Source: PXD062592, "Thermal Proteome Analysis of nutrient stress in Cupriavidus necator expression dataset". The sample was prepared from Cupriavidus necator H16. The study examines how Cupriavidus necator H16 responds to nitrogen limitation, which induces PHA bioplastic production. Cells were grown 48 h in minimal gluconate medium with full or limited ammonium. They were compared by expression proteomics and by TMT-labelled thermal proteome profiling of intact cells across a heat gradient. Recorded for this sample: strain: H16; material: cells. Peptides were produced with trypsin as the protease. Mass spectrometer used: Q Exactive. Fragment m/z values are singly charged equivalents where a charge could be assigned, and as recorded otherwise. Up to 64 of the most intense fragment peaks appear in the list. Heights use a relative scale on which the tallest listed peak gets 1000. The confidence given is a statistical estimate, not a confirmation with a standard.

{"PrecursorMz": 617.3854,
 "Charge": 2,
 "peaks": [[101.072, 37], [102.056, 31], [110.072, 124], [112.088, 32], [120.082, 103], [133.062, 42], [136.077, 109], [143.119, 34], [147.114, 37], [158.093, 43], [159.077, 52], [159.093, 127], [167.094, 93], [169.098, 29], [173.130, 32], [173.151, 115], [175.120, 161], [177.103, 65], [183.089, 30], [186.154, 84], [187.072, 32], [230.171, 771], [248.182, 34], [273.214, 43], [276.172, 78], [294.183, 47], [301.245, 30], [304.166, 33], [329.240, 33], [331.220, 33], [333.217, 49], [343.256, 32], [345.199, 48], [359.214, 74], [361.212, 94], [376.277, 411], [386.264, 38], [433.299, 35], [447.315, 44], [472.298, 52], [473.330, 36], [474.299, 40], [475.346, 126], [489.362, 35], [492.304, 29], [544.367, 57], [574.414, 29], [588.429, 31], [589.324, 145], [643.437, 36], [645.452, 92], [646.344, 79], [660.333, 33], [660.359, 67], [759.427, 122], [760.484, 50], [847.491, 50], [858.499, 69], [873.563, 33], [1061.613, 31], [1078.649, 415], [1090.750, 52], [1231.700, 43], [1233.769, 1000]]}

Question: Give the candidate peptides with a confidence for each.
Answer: [TMT6plex]-MIDAVVK[TMT6plex]
Probability correct: 99%

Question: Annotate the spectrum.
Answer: 376.277 y1, 475.346 y2, 574.414 y3, 645.452 y4, 760.484 y5, 873.563 y6, 361.212 b1, 474.299 b2, 589.324 b3, 660.359 b4, 759.427 b5, 858.499 b6, 333.217 a1, 1233.769 prec, 230.171 intact tag

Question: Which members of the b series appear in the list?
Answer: b1, b2, b3, b4, b5 and b6.

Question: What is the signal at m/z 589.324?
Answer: m/z 589.324 is assigned as b3, that is, the first 3 residues (MID), charge 1+.

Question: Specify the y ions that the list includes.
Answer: y1, y2, y3, y4, y5 and y6.